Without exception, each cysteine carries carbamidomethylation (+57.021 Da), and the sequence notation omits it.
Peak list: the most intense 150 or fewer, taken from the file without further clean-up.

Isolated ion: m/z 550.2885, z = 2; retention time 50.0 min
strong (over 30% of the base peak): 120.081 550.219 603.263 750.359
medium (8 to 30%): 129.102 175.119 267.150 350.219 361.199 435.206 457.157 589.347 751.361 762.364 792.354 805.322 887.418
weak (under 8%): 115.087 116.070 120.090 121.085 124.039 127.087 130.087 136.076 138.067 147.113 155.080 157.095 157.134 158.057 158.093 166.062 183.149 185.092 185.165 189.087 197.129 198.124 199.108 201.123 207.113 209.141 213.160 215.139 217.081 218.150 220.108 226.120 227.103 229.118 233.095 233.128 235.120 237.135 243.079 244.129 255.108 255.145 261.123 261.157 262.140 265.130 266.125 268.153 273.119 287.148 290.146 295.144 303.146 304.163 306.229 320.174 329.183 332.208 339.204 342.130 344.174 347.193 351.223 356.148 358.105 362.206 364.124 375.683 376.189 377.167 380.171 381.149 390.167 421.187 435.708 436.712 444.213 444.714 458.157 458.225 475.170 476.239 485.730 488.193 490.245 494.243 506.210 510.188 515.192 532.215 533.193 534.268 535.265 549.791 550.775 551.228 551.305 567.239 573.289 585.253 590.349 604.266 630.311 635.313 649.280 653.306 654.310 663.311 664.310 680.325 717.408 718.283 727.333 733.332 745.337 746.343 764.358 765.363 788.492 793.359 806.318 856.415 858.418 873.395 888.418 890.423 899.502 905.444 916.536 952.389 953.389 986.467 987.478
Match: IVHPYEWR (prob. 99%)
Mass error: +1.3 ppm
Explained intensity: 26%
From protein: GOLD domain-containing protein (A0A8R2AEY6)
Position in protein: 106-113
Taxon: Bombyx mori
Precursor neutral mass: 1098.562 Da
Annotation: y(1) 175.12, y(2) 361.20, y(3) 490.25, y(4) 653.31, y(5) 750.36, y(5)²⁺ 375.68, y(6) 887.42, y(6)²⁺ 444.21, b(2) 213.16, b(3) 350.22, y(1)-NH3 158.09, y(2)-NH3 344.17, y(5)-NH3 733.33, y(6)-H2O²⁺ 435.21, b(3)-H2O 332.21, a(2) 185.17, PYE internal 390.17, imm Y 136.08, b(3) M+1 351.22, y(2) M+1 362.21, y(6)-H2O²⁺ M+1 435.71, y(6)²⁺ M+1 444.71, y(4) M+1 654.31, y(5) M+1 751.36, y(6) M+1 888.42
Another precursor seems to contribute: YRVDEELDGPEEAK (3+), giving y(1) 147.11, y(2) 218.15, b(2) 320.17, y(3) 347.19, y(4) 476.24, b(4) 534.27, y(5) 573.29, y(6) 630.31, b(5) 663.31, y(7) 745.34, b(6) 792.35, y(8) 858.42, b(7) 905.44

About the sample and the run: The sample was sourced from Bombyx mori. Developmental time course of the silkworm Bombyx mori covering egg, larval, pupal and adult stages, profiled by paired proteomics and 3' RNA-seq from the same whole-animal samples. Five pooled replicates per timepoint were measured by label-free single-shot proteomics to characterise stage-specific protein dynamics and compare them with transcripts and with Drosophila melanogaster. Recorded for this sample: material: whole animal; time: pupa, day 3 post-pupation; stage: pupa. Enzyme: trypsin. The peptide ions were fragmented by HCD; the mass spectrometer was Orbitrap Exploris 480.